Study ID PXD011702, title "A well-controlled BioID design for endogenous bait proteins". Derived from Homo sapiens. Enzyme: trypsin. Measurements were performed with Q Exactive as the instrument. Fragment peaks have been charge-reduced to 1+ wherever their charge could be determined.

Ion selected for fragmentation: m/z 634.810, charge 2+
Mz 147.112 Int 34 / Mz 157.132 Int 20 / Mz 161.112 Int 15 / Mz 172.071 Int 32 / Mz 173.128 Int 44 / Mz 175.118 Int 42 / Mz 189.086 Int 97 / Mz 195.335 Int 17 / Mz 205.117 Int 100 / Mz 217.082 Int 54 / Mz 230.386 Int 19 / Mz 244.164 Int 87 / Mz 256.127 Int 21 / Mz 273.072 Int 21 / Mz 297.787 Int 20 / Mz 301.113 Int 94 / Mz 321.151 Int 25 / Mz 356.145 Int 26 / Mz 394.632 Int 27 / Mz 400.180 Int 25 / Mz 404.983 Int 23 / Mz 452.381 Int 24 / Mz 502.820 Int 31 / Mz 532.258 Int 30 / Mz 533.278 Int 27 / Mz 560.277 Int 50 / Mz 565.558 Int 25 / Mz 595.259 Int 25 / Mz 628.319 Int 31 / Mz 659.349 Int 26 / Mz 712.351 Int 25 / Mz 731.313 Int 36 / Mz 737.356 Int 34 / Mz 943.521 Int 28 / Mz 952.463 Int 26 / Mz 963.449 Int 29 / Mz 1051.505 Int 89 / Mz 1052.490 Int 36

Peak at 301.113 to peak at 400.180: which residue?
Spacing 99.067 -> valine (V), residue mass 99.068.

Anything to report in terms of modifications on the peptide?
Nope.

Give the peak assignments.
205.117 [y2 +SV]; 532.258 [y5 +PET]; 172.071 [b2 +NG]; 301.113 [b3 +E]; 400.180 [b4 +V]; 737.356 [b7 +VHT]; 963.449 [b9 +PE]

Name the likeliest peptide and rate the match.
NGEVVHTPETSV
Assignment confidence: secure
Could also be: none found

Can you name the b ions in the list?
b2, b3, b4, b7 and b9.

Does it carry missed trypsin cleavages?
Missed sites: 0.

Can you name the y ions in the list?
y2 and y5.